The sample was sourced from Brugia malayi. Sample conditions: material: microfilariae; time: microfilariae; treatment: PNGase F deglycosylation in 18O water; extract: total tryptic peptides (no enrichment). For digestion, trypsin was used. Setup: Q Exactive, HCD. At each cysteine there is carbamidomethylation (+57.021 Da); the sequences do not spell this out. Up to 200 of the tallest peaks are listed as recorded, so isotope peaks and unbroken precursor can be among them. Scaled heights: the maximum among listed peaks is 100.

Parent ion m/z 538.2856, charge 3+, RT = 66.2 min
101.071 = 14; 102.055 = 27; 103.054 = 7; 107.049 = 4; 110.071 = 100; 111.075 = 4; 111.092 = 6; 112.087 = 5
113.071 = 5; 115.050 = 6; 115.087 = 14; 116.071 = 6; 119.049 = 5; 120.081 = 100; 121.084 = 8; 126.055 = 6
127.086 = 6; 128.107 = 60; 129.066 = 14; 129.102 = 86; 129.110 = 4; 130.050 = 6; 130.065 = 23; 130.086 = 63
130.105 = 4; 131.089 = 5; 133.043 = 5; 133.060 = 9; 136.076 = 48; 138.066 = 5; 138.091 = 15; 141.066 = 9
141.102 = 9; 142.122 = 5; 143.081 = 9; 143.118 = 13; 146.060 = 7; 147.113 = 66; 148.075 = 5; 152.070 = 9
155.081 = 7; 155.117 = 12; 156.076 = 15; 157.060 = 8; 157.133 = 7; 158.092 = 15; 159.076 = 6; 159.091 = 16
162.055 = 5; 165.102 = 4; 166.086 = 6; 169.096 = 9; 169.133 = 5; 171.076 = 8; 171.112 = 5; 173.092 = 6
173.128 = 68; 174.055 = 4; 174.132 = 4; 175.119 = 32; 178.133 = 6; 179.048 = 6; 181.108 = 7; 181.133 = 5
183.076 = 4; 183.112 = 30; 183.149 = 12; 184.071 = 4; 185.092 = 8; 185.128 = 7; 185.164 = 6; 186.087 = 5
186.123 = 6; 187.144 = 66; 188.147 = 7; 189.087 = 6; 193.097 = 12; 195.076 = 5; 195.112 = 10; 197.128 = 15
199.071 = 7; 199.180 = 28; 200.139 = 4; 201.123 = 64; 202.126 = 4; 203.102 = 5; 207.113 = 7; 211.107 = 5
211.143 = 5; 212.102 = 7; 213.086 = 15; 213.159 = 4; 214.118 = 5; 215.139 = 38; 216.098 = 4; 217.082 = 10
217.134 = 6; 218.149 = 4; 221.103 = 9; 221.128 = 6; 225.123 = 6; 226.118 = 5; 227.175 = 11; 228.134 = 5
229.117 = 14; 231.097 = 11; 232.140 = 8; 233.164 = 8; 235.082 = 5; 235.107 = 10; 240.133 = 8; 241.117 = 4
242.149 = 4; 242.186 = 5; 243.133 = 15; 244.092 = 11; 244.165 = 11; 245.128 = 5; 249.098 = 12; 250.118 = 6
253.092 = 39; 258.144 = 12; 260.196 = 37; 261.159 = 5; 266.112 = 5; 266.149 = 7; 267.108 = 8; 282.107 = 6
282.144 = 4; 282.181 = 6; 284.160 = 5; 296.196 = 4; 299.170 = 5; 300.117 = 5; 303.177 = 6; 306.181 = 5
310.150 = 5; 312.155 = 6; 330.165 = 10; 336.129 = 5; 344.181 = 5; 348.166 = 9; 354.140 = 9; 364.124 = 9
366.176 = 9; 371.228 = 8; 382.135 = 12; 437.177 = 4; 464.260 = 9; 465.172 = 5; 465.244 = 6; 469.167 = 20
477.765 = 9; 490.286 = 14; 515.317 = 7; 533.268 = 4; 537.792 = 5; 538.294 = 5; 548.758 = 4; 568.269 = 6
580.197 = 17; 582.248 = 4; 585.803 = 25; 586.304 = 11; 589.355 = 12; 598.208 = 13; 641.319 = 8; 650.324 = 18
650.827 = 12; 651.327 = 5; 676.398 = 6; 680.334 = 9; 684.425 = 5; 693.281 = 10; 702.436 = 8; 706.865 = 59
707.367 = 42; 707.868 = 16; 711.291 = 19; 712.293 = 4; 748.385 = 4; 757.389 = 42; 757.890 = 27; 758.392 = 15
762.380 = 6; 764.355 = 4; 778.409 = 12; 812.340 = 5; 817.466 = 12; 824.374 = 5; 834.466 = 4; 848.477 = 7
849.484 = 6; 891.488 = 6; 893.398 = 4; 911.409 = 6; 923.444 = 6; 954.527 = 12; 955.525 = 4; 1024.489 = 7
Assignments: 147.113 is y(1) +K, 260.196 is y(2) +L, 490.286 is y(4) +TE, 589.355 is y(5) +V, 702.436 is y(6) +I, 817.466 is y(7) +D, 954.527 is y(8) +H, 477.765 is y(8)²⁺, 585.803 is y(10)²⁺ +SE, 650.324 is y(11)²⁺ +E, 706.865 is y(12)²⁺ +L, 757.389 is y(13)²⁺ +T, 201.123 is b(2) +VT, 911.409 is b(8), 1024.489 is b(9) +I, 129.102 is y(1)-H2O, 130.086 is y(1)-NH3, 242.186 is y(2)-H2O, 371.228 is y(3)-H2O, 684.425 is y(6)-H2O, 748.385 is y(13)-H2O²⁺, 183.112 is b(2)-H2O, 296.196 is b(3)-H2O, 641.319 is b(6)-H2O, 893.398 is b(8)-H2O, 173.128 is a(2), 312.155 is internal LES-H2O, 330.165 is internal LES, 336.129 is internal SEH-H2O, 344.181 is internal TLE, 354.140 is internal SEH, 364.124 is internal EHD-H2O, 366.176 is internal HDI, 382.135 is internal EHD, 465.244 is internal HDIV, 469.167 is internal SEHD, 102.055 is imm. E, 110.071 is imm. H, 111.075 is imm. H iso1, 131.089 is y(1)-NH3 iso1, 174.132 is a(2) iso1, 202.126 is b(2) iso1, 586.304 is y(10)²⁺ iso1, 650.827 is y(11)²⁺ iso1, 651.327 is y(11)²⁺ iso2, 707.367 is y(12)²⁺ iso1, 707.868 is y(12)²⁺ iso2, 757.890 is y(13)²⁺ iso1, 758.392 is y(13)²⁺ iso2, 955.525 is y(8) iso1
Peptide call: VTLESEHDIVTELK, 99%
Elemental formula: C70H117N17O26
Precursor mass error: -0.4 ppm
Bonds covered: 11 of 13
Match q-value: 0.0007
Protein: Bm4766 (bma-teg-4, A0A0J9Y9F1)
Organism: Brugia malayi
Residues the ladder does not order: S5-E6, T11-E12